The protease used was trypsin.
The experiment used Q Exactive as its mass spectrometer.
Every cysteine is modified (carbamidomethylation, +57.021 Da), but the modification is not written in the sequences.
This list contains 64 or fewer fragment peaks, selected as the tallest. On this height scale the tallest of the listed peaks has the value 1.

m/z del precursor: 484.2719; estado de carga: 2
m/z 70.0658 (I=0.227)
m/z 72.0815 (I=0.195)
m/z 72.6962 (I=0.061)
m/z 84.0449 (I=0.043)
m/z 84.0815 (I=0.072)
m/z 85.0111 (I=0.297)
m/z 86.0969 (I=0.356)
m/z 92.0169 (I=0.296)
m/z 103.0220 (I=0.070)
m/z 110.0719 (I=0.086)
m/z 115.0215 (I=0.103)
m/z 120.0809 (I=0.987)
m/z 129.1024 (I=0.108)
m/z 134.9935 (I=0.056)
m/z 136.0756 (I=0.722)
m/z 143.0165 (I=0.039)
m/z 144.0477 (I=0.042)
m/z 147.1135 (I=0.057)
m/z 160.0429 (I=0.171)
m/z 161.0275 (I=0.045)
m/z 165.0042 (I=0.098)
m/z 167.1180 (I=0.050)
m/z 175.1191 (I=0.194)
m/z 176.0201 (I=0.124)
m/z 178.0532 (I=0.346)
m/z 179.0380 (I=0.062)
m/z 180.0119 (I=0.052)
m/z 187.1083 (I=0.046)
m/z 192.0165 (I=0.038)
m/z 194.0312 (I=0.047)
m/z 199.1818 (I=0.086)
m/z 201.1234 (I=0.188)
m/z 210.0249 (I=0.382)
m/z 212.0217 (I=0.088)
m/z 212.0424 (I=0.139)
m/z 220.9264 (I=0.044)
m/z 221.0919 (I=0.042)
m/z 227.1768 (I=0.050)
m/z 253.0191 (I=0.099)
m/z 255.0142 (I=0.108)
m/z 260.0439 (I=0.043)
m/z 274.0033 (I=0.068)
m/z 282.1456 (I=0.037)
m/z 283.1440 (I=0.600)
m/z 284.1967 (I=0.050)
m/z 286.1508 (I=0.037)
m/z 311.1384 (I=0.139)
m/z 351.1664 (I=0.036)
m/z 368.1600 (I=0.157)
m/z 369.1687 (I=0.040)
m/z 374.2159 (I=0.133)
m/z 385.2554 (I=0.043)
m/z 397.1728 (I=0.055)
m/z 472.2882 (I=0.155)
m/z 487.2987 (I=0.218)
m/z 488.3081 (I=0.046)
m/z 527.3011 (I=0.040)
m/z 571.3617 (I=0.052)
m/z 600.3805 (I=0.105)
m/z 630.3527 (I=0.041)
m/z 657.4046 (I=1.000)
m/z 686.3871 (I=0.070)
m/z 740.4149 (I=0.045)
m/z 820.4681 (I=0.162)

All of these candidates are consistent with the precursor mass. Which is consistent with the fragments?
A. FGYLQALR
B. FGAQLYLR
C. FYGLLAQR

Select C (FYGLLAQR).

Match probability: 99%
Peak identities:
mz,ion
84.0449,Imm-Q-NH3
86.0969,Imm-L/I
120.0809,Imm-F
136.0756,Imm-Y
175.1191,y(1)
199.1818,internal LL-CO
221.0919,internal YG
227.1768,internal LL
283.1440,a(2)
284.1967,internal GLL
286.1508,y(2)-NH3
311.1384,b(2)
368.1600,b(3)
374.2159,y(3)
487.2987,y(4)
600.3805,y(5)
657.4046,y(6)
820.4681,y(7)